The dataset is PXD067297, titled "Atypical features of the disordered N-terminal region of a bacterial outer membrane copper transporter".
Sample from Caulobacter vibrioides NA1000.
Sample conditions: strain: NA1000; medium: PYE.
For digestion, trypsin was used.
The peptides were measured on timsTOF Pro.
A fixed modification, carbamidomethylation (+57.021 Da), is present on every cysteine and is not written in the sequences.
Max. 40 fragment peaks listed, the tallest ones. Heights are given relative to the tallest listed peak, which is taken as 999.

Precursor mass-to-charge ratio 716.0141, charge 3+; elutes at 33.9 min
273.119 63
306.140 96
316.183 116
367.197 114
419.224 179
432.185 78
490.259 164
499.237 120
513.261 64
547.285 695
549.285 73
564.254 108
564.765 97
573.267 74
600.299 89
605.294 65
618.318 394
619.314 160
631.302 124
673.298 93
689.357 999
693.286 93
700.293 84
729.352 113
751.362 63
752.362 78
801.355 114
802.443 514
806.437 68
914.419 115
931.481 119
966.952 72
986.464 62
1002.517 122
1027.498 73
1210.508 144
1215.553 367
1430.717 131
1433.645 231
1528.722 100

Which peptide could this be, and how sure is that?
TITGNYTYTEAELAAGANTGK
Confidence: 99%

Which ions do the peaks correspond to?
{"419.224": "y4", "490.259": "y5", "547.285": "y6", "618.318": "y7", "689.357": "y8", "802.443": "y9", "931.481": "y10", "1002.517": "y11", "316.183": "b3", "751.362": "b7", "914.419": "b8", "1215.553": "b11", "1528.722": "b14", "600.299": "y7-H2O", "273.119": "int. TGN"}

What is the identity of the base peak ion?
It is y8 at m/z 689.357: the last 8 residues (AAGANTGK), charge 1+.

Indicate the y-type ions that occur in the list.
y4, y5, y6, y7, y8, y9, y10 and y11.

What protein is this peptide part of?
Vitamin B12 receptor (CCNA_01826, A0A0H3C7I0), residues 533 to 553.

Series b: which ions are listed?
b3, b7, b8, b11 and b14.